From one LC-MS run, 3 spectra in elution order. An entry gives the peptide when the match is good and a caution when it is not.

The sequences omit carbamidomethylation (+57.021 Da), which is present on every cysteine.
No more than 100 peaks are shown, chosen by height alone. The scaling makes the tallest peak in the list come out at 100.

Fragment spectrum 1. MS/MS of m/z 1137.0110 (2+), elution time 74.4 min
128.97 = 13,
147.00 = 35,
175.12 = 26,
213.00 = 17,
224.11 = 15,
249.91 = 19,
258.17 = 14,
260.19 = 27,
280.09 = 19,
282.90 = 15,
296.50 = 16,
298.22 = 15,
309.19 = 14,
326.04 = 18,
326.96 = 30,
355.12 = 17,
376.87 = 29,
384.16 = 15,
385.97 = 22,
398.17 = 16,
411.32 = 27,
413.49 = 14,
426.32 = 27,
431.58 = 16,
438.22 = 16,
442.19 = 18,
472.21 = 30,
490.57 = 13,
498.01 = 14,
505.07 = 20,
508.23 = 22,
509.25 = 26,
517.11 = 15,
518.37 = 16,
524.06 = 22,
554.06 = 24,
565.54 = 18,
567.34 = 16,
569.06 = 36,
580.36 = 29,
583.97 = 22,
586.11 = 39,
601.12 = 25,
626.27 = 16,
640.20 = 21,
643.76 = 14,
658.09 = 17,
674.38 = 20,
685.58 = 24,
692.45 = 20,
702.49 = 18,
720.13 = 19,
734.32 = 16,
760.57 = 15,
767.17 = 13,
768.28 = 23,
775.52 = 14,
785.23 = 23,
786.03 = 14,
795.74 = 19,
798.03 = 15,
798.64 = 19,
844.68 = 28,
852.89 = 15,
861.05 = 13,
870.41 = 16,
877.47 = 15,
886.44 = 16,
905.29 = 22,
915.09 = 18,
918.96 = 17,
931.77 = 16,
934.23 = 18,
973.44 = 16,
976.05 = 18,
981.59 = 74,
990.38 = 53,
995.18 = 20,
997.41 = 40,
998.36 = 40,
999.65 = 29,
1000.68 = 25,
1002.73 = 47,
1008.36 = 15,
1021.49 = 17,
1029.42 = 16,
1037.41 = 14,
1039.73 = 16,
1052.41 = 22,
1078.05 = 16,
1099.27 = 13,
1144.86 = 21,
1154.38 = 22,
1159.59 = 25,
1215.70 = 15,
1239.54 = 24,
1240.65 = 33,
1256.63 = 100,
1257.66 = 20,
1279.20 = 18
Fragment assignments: 1256.63 is y12+ | 998.36 is b10-H2O+ | 586.11 is y5+ | 147.00 is y1+ or a2+ | 472.21 is y4+ | 580.36 is y11++ | 260.19 is y2+ | 175.12 is b2+ | 1159.59 is y11+ | 524.06 is b5-H2O+ | 1257.66 is y12+ iso1 | 760.57 is y7+ | 258.17 is b3-H2O+
What it could be:
- SSTS[+79.9663]VQSSATPPSNTSSNPDIK with an M+1 precursor (prob. 0.20)
- SST[+79.9663]SVQSSATPPSNTSSNPDIK with an M+1 precursor (prob. 0.15)
- S[+79.9663]STSVQSSATPPSNTSSNPDIK with an M+1 precursor (prob. 0.10)
- SSTSVQS[+79.9663]SATPPSNTSSNPDIK with an M+1 precursor (prob. 0.05)
- something unlisted (prob. 0.50)
Same sequence; the site is what is uncertain.
Neutral mass: 2272.007 Da (M+1 peak)

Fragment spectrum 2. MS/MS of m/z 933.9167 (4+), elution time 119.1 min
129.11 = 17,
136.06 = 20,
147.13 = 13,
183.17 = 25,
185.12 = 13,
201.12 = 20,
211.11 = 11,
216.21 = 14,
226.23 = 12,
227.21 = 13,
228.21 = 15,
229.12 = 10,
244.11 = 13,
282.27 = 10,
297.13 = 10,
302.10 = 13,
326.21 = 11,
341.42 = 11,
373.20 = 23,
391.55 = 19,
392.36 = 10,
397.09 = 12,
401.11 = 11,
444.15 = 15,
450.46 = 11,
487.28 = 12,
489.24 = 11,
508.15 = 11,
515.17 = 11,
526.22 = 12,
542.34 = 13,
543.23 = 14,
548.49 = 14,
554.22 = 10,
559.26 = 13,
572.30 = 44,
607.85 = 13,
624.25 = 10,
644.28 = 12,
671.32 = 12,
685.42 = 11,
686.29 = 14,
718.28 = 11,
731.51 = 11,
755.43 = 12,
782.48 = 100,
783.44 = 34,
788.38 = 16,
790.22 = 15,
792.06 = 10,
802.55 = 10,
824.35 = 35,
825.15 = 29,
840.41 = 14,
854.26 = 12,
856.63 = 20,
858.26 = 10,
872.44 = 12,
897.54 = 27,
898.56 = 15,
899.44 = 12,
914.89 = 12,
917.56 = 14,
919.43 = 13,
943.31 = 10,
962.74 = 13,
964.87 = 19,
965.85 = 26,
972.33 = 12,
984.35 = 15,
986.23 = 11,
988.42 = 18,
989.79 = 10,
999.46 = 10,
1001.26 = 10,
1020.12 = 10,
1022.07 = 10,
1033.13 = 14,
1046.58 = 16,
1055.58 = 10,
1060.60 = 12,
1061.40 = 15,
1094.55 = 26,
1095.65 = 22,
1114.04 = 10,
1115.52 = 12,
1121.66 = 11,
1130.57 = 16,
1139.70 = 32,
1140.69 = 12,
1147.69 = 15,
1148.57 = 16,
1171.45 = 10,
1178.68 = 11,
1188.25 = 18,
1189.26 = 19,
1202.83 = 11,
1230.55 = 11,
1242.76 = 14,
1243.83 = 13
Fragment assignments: 782.48 is y7+ | 572.30 is b5+ or y5+ | 783.44 is y7+ iso1 | 1139.70 is b21-H3PO4++ | 897.54 is y8+ | 373.20 is b3+ | 136.06 is Y immonium | 788.38 is b7+ | 1046.58 is b19-H3PO4++ | 898.56 is y8+ iso1 | 444.15 is b4+ | 1147.69 is y10+ | 216.21 is a2+ | 244.11 is b2+ | 1060.60 is y9+ | 1230.55 is b11-H3PO4+ | 685.42 is y6+
What it could be:
- SREAQSEES[+79.9663]EDEESGSKEN[+0.9840]GEPLSYDPLGNLIR (prob. 0.80)
- SREAQSEES[+79.9663]EDEESGSKENGEPLSYDPLGNLIR with an M+1 precursor (prob. 0.05)
- something unlisted (prob. 0.15)
Either deamidation, or the instrument picked a heavier isotope.
Protein: 18S rRNA aminocarboxypropyltransferase (TSR3, Q12094)
Residues: 281-313
Neutral mass: 3731.638 Da

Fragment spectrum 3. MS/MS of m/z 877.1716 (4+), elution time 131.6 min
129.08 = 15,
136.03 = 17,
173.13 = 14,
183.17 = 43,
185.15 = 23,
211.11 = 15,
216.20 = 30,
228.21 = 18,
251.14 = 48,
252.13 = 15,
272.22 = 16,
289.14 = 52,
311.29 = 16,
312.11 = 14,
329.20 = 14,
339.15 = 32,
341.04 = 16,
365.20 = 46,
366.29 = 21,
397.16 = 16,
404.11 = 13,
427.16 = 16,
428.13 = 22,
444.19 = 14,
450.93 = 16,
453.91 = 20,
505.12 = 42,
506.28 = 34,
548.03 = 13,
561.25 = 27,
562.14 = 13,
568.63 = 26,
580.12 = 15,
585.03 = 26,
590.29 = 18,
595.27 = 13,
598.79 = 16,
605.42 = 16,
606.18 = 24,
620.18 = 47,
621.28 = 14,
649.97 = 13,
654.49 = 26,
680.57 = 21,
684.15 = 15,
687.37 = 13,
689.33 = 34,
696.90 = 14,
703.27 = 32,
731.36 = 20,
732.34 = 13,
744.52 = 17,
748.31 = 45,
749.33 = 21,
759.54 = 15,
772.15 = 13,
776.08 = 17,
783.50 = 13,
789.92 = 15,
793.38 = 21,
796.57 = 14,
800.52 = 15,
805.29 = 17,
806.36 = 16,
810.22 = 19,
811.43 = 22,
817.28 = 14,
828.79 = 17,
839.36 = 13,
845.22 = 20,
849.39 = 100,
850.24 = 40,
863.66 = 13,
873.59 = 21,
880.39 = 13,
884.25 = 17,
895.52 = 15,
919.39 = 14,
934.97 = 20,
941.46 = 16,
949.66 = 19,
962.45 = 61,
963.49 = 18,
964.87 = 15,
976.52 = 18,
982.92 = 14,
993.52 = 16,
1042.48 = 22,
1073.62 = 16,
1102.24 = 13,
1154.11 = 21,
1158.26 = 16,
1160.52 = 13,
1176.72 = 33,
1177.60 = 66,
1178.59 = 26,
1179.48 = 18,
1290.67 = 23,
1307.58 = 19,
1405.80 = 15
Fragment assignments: 849.39 is y7+ | 1177.60 is y10+ | 962.45 is y8+ | 289.14 is y2+ | 251.14 is b2+ | 620.18 is y5+ | 365.20 is b3+ | 748.31 is y6+ | 183.17 is b3++ | 505.12 is y4+ | 850.24 is y7+ iso1 | 703.27 is b12++ | 561.25 is b5+ | 654.49 is b12-H3PO4++ | 1290.67 is y11+ | 811.43 is b7+ | 793.38 is b7-H2O+ | 749.33 is y6+ iso1 | 1307.58 is b12-H3PO4+ | 963.49 is y8+ iso1 | 136.03 is Y immonium | 759.54 is b14-H3PO4++ | 444.19 is b4-H2O+ | 621.28 is y5+ iso1 | 1160.52 is y10-NH3+ | 880.39 is b8-H3PO4+ | 562.14 is b5+ iso1 | 404.11 is y3+
What it could be:
- LHNPVSYS[+79.9663]PSNEPIQPSSSLLSQLTQDTDNR with an M+1 precursor (prob. 0.85)
- LHNPVSYSPS[+79.9663]NEPIQPSSSLLSQLTQDTDNR with an M+1 precursor (prob. 0.05)
Same sequence; the site is what is uncertain.
Mods: phosphorylation on S8
Calculated monoisotopic mass: 3503.6206 Da
Share of listed intensity explained: 41%
Protein: Uncharacterized protein YEL043W (YEL043W, P32618)
Residues: 548-578
Neutral mass: 3504.657 Da (M+1 peak)

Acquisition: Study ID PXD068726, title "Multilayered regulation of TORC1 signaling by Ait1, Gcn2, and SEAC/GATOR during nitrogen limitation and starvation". This one is from Saccharomyces cerevisiae. Digestion of the proteins employed trypsin. Recorded on Orbitrap Fusion Lumos. MS2 resolution: low (0.5 m/z tolerance).